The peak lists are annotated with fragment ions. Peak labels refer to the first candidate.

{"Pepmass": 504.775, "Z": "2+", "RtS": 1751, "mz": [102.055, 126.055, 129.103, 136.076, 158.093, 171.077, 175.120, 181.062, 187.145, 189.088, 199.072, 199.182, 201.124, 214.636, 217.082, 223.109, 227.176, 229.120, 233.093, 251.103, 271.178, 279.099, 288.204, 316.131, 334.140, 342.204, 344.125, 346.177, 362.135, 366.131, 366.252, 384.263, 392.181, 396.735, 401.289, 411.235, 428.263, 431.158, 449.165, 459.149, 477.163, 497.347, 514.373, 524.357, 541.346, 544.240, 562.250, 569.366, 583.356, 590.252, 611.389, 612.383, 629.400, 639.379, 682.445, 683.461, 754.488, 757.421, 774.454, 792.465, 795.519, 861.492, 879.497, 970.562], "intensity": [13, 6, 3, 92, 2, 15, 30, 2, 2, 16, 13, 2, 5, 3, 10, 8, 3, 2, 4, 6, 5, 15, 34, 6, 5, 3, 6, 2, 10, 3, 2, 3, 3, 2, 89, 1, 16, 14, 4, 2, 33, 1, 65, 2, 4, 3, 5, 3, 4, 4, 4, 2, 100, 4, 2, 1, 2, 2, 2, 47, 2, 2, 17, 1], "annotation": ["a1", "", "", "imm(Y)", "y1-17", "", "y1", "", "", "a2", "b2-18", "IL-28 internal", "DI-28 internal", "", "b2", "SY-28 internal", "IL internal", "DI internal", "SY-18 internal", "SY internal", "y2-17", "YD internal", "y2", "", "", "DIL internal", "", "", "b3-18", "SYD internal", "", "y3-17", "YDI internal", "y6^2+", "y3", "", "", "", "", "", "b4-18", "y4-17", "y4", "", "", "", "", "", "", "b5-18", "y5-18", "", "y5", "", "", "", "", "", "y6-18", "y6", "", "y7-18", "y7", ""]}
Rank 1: ESYDILLR 99%
PTMs: none
Monoisotopic mass: 1007.5288 Da
Share of listed intensity explained: 84%
Backbone bonds with an ion: 7 of 7
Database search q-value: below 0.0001
Stretches of unproven order: none
Looks chimeric with: KVIVELASEIPGVR (3+), giving 428.263 -> y4; 541.346 -> y5; 569.366 -> b5; 757.421 -> y7

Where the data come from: Organisms in this study: Nitratidesulfovibrio vulgaris str. Hildenborough and Methanococcus maripaludis S2. Sample details: material: whole cells; medium: CCMA medium, anaerobic, 37 °C; time: stationary phase. Cleavage enzyme: trypsin. These are HCD spectra acquired on Orbitrap Exploris 480.